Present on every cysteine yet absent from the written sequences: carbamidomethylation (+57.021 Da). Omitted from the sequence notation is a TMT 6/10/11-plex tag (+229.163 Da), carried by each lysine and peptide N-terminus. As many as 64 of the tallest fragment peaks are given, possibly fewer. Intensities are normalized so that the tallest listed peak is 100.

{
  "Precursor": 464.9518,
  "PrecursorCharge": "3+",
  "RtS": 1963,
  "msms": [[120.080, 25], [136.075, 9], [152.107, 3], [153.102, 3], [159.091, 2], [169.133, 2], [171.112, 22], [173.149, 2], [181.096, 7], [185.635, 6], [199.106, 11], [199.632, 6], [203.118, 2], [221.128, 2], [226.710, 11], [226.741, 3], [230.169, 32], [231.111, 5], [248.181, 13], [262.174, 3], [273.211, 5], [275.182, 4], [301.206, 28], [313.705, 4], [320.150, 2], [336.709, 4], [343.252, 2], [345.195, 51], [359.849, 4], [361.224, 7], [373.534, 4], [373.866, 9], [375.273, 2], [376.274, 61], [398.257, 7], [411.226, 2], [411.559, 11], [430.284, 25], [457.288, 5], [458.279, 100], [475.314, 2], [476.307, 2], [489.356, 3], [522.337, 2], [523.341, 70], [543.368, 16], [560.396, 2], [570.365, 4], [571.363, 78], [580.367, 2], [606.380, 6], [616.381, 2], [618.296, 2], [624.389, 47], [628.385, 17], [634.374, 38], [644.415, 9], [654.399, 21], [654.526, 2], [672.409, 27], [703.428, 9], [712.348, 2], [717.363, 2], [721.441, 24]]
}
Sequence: DLLTPTFK
Estimated confidence: favoured
Also possible: DLITPTFK, outside chance
Neutral mass: 1391.834 Da
Peak labels (best match): y1 (376.27) | y2 (523.34) | y2++ (262.17) | y3 (624.39) | y4 (721.44) | y4++ (361.22) | b1 (345.20) | b2 (458.28) | b3 (571.36) | b4 (672.41) | y3-H2O (606.38) | y4-H2O (703.43) | b4-H2O (654.40) | a2 (430.28) | a3 (543.37) | a4 (644.42) | int. TP-CO (171.11) | int. TP-H2O (181.10) | int. TP (199.11) | F immonium (120.08) | intact tag (230.17)

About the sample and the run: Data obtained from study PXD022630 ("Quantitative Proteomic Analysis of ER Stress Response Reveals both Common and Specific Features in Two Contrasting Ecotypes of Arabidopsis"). This one is from Arabidopsis thaliana. Sample conditions: material: whole seedlings. The peptides result from digestion with trypsin. Which instrument and fragmentation? Q Exactive and HCD.